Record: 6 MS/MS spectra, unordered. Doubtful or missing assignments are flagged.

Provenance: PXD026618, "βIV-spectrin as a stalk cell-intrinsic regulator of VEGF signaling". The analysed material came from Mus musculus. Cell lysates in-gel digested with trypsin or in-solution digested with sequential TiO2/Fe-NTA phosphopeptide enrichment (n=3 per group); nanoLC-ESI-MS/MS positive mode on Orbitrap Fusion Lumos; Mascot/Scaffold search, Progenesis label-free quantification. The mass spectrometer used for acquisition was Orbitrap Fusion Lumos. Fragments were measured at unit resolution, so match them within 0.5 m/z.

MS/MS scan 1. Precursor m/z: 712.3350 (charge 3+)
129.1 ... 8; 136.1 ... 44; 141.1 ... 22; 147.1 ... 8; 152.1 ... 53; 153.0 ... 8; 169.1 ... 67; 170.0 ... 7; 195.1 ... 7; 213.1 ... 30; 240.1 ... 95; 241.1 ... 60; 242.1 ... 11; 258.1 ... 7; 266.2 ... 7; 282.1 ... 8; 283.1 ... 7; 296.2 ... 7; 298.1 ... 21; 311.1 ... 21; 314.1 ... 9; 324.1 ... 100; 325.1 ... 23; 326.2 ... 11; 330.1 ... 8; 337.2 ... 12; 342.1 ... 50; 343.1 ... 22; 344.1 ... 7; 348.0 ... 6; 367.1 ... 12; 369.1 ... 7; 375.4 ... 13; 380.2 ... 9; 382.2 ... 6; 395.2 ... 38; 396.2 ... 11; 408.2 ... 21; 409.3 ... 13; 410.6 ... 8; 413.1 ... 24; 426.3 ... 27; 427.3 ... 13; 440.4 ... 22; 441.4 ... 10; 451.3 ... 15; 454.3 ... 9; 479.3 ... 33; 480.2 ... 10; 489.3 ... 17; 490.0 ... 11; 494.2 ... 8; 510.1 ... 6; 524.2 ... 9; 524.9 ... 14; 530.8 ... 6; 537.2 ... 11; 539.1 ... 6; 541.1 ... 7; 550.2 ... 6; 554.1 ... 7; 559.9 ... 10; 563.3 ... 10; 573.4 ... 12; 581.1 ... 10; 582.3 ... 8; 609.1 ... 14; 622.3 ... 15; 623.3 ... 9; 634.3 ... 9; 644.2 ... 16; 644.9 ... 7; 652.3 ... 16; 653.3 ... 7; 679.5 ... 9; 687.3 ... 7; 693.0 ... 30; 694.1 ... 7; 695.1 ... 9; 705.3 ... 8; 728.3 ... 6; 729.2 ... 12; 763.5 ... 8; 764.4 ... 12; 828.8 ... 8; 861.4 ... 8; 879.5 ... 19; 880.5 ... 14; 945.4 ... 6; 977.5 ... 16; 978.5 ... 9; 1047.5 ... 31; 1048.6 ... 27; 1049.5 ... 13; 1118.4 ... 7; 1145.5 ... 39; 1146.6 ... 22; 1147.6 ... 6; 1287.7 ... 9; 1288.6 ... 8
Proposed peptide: no reliable match

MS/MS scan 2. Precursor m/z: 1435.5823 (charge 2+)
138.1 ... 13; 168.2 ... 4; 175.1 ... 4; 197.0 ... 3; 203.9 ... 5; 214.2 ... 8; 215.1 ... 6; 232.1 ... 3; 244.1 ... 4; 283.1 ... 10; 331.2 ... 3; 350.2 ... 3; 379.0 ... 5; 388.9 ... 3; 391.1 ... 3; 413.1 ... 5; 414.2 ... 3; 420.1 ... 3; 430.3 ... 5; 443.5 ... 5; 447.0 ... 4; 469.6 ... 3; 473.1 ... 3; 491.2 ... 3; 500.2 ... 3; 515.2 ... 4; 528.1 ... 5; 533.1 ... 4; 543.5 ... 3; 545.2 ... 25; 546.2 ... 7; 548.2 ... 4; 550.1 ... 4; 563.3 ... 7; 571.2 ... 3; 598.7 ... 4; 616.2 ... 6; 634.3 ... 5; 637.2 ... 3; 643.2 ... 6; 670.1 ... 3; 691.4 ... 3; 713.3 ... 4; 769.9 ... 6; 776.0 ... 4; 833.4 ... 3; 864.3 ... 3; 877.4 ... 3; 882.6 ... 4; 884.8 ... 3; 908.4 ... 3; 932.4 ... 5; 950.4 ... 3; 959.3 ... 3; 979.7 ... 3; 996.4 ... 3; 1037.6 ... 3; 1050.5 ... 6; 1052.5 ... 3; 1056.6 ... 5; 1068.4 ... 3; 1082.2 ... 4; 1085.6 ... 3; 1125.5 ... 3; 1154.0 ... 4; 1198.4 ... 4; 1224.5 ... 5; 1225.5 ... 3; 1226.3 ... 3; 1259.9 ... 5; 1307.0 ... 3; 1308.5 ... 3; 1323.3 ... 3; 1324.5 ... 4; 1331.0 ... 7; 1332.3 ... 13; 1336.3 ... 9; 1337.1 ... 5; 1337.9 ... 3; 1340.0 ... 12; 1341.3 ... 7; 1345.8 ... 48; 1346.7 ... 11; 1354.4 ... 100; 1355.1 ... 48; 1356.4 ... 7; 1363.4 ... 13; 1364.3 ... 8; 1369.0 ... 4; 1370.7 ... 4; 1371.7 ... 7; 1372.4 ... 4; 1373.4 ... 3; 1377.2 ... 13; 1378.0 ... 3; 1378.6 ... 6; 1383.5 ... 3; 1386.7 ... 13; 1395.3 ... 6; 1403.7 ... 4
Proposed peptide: unknown

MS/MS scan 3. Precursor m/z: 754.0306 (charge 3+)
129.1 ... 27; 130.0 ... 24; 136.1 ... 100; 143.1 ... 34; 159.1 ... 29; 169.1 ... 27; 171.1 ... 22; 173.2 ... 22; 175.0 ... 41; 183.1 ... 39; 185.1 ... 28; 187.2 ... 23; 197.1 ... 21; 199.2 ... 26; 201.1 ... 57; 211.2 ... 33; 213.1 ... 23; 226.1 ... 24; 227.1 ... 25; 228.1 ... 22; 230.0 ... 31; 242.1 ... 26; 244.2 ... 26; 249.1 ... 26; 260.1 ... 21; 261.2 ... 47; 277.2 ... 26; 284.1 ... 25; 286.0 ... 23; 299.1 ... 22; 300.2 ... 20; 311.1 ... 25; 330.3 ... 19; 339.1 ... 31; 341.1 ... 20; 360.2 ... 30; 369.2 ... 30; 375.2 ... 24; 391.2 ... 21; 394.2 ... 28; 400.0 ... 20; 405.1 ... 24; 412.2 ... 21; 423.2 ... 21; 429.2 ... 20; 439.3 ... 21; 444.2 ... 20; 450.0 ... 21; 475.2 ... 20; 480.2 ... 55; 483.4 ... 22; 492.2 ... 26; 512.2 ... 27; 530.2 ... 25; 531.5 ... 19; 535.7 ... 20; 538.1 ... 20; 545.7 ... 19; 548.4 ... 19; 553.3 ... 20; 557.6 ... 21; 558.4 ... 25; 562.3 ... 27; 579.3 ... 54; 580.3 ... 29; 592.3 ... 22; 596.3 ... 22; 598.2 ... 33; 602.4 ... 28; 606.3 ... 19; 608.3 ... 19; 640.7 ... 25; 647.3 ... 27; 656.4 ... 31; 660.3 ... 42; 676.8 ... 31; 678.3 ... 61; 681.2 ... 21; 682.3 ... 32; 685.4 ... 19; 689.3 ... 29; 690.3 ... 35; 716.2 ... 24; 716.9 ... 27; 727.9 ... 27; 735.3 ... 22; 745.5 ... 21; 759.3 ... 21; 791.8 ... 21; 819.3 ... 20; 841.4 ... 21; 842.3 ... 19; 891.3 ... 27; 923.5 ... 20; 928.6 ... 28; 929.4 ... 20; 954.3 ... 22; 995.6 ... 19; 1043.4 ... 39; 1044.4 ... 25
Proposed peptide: LM[Oxidation]VTWSPGGGDVDSYVVSAFR isolated at M+1 (99%)
Matched peaks:
* 175.0 = y1
* 480.2 = y4
* 579.3 = y5
* 678.3 = y6
* 841.4 = y7
* 928.6 = y8
* 1043.4 = y9
* 261.2 = b2
* 360.2 = b3
* 647.3 = b5
* 375.2 = y3-H2O
* 136.1 = imm Y
* 159.1 = imm W
* 929.4 = y8 iso1
* 1044.4 = y9 iso1

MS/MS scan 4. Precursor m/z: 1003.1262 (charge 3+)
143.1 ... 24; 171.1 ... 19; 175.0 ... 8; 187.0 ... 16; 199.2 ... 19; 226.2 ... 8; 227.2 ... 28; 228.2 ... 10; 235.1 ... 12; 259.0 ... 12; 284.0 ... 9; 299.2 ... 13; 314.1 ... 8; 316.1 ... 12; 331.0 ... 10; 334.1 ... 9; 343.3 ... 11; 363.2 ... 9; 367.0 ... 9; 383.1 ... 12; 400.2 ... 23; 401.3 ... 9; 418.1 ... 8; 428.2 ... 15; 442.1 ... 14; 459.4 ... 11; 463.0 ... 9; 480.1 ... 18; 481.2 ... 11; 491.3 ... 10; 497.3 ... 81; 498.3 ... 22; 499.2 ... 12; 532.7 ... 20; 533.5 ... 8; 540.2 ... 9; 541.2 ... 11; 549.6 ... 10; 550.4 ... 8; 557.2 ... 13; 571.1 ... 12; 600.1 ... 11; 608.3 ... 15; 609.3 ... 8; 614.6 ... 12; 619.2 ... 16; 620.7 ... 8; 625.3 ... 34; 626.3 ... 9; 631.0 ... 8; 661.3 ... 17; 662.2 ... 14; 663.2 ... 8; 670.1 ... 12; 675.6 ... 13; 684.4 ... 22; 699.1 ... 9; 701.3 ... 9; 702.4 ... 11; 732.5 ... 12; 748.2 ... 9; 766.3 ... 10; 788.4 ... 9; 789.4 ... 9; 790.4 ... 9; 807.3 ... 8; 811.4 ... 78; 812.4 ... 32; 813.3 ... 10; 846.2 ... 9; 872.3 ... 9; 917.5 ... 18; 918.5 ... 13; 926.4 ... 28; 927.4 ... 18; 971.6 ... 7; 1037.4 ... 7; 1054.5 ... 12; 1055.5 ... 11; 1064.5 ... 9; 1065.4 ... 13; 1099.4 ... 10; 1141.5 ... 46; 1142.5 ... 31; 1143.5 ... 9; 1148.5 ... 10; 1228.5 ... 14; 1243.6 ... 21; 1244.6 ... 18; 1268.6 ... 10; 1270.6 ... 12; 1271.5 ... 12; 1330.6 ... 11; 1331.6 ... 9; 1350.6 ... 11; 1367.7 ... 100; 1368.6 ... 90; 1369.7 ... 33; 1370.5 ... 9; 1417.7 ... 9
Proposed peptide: AVQPHQQQM[Oxidation]FGEELPESQDGEQPGPAR isolated at M+1 (98%)
Matched peaks:
* 175.0 = y1
* 343.3 = y3
* 400.2 = y4
* 497.3 = y5
* 625.3 = y6
* 811.4 = y8
* 926.4 = y9
* 1054.5 = y10
* 1141.5 = y11
* 1270.6 = y12
* 1367.7 = y13
* 684.4 = y13++
* 171.1 = b2
* 299.2 = b3
* 661.3 = b6
* 789.4 = b7
* 917.5 = b8
* 459.4 = b8++
* 1064.5 = b9
* 532.7 = b9++
* 1268.6 = b11
* 608.3 = y6-NH3
* 1037.4 = y10-NH3
* 143.1 = a2
* 498.3 = y5 iso1
* 626.3 = y6 iso1
* 812.4 = y8 iso1
* 927.4 = y9 iso1
* 1142.5 = y11 iso1
* 1368.6 = y13 iso1

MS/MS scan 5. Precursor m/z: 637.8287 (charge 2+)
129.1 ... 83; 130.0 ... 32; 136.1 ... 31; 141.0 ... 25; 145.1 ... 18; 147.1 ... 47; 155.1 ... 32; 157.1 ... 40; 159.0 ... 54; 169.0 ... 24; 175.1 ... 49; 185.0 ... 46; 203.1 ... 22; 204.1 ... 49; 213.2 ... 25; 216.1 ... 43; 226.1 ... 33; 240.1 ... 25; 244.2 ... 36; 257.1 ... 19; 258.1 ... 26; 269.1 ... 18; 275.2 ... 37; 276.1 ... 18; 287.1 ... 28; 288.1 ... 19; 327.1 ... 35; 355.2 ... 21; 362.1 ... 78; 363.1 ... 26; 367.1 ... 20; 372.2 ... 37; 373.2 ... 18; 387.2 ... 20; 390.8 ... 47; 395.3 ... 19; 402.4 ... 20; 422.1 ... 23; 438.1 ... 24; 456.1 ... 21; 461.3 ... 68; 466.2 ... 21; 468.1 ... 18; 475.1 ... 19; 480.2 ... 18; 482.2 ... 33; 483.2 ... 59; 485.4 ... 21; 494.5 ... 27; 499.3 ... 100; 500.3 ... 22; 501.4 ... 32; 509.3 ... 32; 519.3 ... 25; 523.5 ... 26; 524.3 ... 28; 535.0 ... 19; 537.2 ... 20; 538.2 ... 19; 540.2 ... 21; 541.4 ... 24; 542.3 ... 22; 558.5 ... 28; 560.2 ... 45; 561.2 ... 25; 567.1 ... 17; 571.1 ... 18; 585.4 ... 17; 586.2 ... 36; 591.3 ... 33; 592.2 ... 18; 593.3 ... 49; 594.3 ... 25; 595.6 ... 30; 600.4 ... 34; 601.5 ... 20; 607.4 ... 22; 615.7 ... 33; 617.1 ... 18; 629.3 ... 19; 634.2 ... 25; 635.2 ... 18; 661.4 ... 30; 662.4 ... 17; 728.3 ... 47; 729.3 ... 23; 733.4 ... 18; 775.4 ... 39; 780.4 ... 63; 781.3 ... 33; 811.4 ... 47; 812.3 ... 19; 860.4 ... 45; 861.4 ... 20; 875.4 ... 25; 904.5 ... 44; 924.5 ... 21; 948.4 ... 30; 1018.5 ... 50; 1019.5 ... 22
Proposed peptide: no reliable match

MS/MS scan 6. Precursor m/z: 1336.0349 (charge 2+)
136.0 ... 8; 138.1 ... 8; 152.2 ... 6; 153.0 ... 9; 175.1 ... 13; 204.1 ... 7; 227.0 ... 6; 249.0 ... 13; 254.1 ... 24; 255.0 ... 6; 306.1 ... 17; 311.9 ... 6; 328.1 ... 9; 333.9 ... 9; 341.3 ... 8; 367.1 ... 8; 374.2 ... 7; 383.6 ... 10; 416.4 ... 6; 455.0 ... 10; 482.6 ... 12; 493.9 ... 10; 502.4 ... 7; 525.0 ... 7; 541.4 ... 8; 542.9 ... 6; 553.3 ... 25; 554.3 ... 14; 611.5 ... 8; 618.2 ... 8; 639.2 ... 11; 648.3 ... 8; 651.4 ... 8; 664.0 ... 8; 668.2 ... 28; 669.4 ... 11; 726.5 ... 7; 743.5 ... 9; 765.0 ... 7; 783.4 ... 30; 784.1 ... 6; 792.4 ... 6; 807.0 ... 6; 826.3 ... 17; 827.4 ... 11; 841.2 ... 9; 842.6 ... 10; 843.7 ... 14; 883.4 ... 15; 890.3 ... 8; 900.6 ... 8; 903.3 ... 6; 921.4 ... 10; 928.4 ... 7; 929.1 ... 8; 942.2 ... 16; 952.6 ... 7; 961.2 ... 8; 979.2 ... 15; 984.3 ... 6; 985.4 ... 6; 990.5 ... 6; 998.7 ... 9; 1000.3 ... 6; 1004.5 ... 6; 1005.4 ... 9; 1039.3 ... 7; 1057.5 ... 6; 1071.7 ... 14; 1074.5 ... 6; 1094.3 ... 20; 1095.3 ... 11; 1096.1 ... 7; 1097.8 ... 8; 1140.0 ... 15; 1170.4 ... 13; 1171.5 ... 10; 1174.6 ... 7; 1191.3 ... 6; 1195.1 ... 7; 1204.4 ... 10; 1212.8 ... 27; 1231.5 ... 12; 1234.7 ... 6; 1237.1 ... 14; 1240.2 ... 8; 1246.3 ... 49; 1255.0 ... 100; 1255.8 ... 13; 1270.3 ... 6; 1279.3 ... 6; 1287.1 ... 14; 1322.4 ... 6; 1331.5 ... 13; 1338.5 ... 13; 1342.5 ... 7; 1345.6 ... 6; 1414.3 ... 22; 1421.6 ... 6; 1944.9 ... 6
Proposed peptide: RPSPDDDLT[Phospho]DEDNDDM[Oxidation]QLQAQR isolated at M+1 (99%)
Matched peaks:
* 175.1 = y1
* 374.2 = y3
* 502.4 = y4
* 743.5 = y6
* 890.3 = y7
* 1005.4 = y8
* 1234.7 = y10
* 254.1 = b2
* 341.3 = b3
* 553.3 = b5
* 668.2 = b6
* 783.4 = b7
* 726.5 = y6-NH3
* 1331.5 = y11-H2O
* 1174.6 = b10-H2O
* 1338.5 = b12-H3PO4
* 669.4 = b6 iso1